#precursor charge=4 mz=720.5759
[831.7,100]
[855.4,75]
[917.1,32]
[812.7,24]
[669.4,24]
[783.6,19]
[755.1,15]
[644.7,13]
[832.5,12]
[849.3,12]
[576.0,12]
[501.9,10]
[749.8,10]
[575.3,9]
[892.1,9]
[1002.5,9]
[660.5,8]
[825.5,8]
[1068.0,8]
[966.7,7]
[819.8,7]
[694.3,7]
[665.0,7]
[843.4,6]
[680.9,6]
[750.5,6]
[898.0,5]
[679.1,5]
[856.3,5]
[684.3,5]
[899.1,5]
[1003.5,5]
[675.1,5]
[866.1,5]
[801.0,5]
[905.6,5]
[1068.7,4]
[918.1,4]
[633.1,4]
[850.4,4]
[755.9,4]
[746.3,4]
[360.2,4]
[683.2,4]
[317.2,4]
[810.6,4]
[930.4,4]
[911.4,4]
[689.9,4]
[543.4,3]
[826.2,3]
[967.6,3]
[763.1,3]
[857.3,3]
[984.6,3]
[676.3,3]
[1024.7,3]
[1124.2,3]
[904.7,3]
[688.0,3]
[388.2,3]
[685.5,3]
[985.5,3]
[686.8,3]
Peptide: MGQAGSTISN(+0.98)SHAQPFDFPDDSQNAKK - 0.40; or MGQAGSTISNSHAQ(+0.98)PFDFPDDSQNAKK - 0.40; or MGQAGSTISNSHAQPFDFPDDSQN(+0.98)AKK - 0.05
The doubt is over which residue is modified.
From protein: Gap junction alpha-1 protein (Gja1, P23242)
Taxon: Mus musculus
Neutral mass: 2878.274 Da
Matched peaks for the first candidate:
y9 1002.5
y9++ 501.9
y10++ 575.3
y13++ 755.1
y17++ 966.7
y17+++ 644.7
y20++ 1124.2
y20+++ 749.8
y21+++ 783.6
y22+++ 812.7
y23+++ 831.7
y24+++ 855.4
y26+++ 917.1
b3 317.2
b4 388.2
b8 746.3
b17++ 866.1
y24-H2O+++ 849.3
y9 isotope 1003.5

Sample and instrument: Species in the dataset: Mus musculus and Rattus norvegicus. The protease used was trypsin. How were the ions fragmented? By CID. MS2 resolution: low (0.5 m/z tolerance).